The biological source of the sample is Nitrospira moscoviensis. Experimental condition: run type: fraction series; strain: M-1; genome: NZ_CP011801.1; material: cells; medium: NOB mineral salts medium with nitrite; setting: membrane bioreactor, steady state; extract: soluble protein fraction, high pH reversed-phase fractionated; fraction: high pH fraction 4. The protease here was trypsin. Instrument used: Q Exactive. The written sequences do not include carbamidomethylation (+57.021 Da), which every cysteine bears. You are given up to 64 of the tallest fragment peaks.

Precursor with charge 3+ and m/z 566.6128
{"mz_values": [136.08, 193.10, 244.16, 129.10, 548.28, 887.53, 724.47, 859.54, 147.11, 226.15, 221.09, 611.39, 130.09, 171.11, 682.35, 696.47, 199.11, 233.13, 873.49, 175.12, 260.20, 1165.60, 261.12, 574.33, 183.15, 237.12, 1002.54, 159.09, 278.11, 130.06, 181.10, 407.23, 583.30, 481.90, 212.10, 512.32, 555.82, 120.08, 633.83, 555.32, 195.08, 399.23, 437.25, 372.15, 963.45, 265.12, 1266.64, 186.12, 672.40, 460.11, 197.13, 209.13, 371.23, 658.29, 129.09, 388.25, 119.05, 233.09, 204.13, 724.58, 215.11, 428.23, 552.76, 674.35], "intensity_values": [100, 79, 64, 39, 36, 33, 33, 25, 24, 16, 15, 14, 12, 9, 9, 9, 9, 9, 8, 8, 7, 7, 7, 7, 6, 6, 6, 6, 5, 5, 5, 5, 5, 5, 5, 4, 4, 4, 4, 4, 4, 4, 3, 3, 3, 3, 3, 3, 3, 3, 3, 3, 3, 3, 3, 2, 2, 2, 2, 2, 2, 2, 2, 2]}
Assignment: GYNPTYEGNKWQIK
Est. probability: 99%
Could also be: -
Formula: C78H112N20O23; Calculated mass: 1696.8209 Da; Mass error: -2.6 ppm; Share of listed intensity explained: 53%; Cleavages seen: 10 of 13
Annotated peaks:
- 129.10: y1-18
- 130.09: y1-17
- 136.08: Imm-Y
- 147.11: y1
- 159.09: Imm-W
- 171.11: int PT-28
- 181.10: int PT-18
- 193.10: a2
- 199.11: int PT
- 212.10: int NP
- 221.09: b2
- 237.12: int TY-28
- 260.20: y2
- 265.12: int TY
- 278.11: int YN
- 371.23: y3-17
- 388.25: y3
- 428.23: int WQI
- 437.25: y7^2
- 574.33: y4
- 583.30: y9^2
- 633.83: y10^2
- 682.35: y11^2
- 873.49: y7
- 1002.54: y8
- 1165.60: y9
- 1266.64: y10
Probable co-eluting peptide: RIEIVLYPK, charge 2, m/z 565.85; its peaks: y2 244.16, b3 399.23, y3 407.23, b4 512.32, b5 611.39, b6 724.47, b7 887.53